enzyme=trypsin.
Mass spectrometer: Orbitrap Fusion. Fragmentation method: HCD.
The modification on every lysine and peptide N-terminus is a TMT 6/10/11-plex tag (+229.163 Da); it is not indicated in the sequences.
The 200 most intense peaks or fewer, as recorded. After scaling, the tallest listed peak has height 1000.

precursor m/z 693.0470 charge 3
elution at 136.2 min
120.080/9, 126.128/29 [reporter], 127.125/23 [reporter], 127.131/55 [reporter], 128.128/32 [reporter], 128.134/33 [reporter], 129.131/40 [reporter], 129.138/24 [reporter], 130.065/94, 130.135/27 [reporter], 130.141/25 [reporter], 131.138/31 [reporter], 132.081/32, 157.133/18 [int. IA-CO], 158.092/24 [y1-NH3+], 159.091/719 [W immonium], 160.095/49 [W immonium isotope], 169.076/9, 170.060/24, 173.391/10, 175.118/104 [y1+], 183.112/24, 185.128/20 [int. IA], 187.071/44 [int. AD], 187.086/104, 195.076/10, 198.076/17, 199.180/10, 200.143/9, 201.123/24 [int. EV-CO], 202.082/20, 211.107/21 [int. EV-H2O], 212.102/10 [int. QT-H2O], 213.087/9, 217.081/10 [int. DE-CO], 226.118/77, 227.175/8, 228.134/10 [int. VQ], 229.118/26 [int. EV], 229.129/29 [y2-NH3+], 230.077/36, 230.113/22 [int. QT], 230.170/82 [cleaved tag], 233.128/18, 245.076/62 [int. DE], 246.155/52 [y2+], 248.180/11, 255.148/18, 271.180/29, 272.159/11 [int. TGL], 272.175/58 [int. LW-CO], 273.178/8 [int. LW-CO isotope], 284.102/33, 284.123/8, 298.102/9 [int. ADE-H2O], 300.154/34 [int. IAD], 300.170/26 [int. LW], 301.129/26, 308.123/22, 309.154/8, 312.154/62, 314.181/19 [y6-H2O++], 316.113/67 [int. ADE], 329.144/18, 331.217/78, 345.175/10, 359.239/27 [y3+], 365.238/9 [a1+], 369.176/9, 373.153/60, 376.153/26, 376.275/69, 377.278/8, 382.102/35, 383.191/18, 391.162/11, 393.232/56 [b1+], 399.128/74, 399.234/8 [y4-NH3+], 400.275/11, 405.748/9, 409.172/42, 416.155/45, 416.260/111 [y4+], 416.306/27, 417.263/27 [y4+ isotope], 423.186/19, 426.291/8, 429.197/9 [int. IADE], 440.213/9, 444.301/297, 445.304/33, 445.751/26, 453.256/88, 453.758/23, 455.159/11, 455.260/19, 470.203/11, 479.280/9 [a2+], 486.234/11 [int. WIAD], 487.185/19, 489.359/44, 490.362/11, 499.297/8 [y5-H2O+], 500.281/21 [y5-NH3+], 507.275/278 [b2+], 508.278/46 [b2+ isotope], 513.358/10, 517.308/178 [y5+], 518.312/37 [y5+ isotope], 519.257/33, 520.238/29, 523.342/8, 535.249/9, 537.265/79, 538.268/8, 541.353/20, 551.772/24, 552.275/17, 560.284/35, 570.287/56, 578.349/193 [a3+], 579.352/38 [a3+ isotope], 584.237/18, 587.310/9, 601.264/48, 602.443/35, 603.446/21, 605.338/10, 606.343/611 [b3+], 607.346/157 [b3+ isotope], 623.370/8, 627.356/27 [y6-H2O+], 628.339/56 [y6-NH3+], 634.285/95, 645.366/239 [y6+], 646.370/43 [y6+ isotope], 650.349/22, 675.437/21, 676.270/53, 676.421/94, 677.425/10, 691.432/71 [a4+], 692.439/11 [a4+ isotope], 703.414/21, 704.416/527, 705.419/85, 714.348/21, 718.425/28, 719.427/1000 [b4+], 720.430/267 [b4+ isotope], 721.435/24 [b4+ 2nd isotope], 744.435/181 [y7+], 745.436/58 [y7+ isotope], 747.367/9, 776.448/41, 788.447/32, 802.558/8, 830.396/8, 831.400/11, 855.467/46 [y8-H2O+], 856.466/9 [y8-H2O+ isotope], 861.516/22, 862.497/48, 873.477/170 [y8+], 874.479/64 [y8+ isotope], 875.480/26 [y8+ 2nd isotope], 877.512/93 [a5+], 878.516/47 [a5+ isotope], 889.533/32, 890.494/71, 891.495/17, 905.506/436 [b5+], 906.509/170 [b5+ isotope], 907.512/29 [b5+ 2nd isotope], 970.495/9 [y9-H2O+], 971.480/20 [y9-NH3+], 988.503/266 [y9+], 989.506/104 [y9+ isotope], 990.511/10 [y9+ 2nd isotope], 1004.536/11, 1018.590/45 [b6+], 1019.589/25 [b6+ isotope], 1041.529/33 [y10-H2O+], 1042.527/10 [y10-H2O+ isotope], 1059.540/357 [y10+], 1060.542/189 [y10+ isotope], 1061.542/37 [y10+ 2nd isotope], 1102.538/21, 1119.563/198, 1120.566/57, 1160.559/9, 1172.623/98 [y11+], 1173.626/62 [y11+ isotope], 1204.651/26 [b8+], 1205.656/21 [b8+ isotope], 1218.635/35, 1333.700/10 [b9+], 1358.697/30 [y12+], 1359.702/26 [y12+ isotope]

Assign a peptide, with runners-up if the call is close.
YNVLWIADEVQTGLAR [firm]
Further peaks fit a co-eluting peptide: WNGQDLTDLTVLIK, 3+, precursor 692.07. Ions: y1+ 376.275, y2+ 489.359, b3+ 587.310, y3+ 602.443, y5+ 802.558, b5+ 830.396